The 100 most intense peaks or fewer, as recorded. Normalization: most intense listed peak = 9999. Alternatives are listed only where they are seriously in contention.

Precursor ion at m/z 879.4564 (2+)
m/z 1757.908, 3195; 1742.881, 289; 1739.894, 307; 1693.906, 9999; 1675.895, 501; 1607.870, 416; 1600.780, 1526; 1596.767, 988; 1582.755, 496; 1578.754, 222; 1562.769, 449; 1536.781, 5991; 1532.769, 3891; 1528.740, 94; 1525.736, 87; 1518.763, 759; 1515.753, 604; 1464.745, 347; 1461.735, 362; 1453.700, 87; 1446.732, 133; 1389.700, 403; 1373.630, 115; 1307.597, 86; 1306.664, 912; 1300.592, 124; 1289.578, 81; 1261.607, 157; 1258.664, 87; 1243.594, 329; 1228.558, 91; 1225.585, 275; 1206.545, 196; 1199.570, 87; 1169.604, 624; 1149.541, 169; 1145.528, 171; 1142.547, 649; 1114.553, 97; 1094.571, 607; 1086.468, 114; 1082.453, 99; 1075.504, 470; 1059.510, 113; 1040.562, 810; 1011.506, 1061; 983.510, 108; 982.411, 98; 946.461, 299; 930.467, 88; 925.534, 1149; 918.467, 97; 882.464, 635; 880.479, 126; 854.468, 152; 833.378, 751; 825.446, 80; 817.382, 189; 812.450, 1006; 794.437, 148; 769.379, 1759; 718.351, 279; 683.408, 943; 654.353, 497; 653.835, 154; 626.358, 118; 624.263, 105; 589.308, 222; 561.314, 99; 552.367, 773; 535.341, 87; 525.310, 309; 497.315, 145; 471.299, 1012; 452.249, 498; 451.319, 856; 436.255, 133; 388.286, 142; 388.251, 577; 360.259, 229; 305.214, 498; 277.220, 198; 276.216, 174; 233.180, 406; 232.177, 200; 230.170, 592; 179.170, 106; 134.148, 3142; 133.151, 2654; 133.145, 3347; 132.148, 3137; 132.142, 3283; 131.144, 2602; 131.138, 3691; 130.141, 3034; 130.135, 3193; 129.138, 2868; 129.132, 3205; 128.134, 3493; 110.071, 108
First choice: [TMTpro]-M[Oxidation]HEDIEMTK[TMTpro] - 99%
Share of listed intensity explained: 62%; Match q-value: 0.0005; Precursor neutral mass: 1756.898 Da
Fragment ions: 110.071: immonium H | 128.134: reporter ion | 129.132: reporter ion | 129.138: reporter ion | 130.135: reporter ion | 130.141: reporter ion | 131.138: reporter ion | 131.144: reporter ion | 132.142: reporter ion | 132.148: reporter ion | 133.145: reporter ion | 133.151: reporter ion | 134.148: reporter ion | 305.214: cleaved tag | 451.319: y1 | 452.249: b1 | 525.310: b2-64 | 535.341: y2-17 | 552.367: y2 | 561.314: a2 | 589.308: b2 | 653.835: y8^2+ | 654.353: b3-64 | 683.408: y3 | 718.351: b3 | 769.379: b4-64 | 794.437: y4-18 | 812.450: y4 | 833.378: b4 | 882.464: b5-64 | 918.467: a5 | 925.534: y5 | 946.461: b5 | 1011.506: b6-64 | 1040.562: y6 | 1075.504: b6 | 1142.547: b7-64 | 1169.604: y7 | 1206.545: b7 | 1243.594: b8-64 | 1289.578: b8-18 | 1306.664: y8 | 1307.597: b8 | 1757.908: precursor

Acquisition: The analysed material came from Rattus norvegicus. Conditions of this sample: material: hippocampus; time: aged (70 weeks old at start); tmt mix: ethanol gavage and water gavage rats; fraction: 19. Proteins were cut into peptides with trypsin. Mass spectrometer used: Q Exactive HF.